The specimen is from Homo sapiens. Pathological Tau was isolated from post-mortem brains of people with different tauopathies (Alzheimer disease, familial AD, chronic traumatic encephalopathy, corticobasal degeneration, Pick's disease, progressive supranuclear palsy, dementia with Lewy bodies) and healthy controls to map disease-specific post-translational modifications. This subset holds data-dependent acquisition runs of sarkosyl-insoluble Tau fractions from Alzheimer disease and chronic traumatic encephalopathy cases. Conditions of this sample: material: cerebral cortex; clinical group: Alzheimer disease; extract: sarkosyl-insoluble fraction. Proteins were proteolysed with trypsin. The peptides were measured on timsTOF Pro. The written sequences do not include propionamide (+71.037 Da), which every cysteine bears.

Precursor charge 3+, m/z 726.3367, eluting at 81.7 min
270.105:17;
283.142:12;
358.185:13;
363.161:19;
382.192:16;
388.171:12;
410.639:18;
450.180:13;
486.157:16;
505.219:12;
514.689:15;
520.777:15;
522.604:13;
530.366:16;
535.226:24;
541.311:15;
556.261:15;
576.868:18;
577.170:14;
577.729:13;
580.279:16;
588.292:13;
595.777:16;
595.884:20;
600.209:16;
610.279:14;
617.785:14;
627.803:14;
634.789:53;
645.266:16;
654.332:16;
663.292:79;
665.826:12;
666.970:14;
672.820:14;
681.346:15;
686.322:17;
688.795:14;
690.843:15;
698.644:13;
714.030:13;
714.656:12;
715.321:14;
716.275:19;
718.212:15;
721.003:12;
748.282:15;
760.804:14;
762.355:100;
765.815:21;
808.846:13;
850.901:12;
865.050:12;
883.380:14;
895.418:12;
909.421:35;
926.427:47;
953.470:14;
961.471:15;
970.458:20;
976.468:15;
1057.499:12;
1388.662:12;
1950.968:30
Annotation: 535.226 [y4+]; 663.292 [y5+]; 762.355 [y6+]; 909.421 [y7+]; 283.142 [b3+]; 926.427 [b8+]; 634.789 [b12++]; 645.266 [y5-H2O+]; 617.785 [y11-NH3++]; 808.846 [y14-H2O++]
Sequences that fit:
#1 GPQLFHMDPSGTFVQCDAR (90%)
PTMs: only the fixed ones; Chemical formula: C94H141N27O29S2; Precursor mass error: +2.4 ppm; Bonds covered: 6 of 18; Source protein: Proteasome subunit alpha type-5 (PSMA5, P28066); Location: 150-168; Species: Homo sapiens; Precursor neutral mass: 2175.988 Da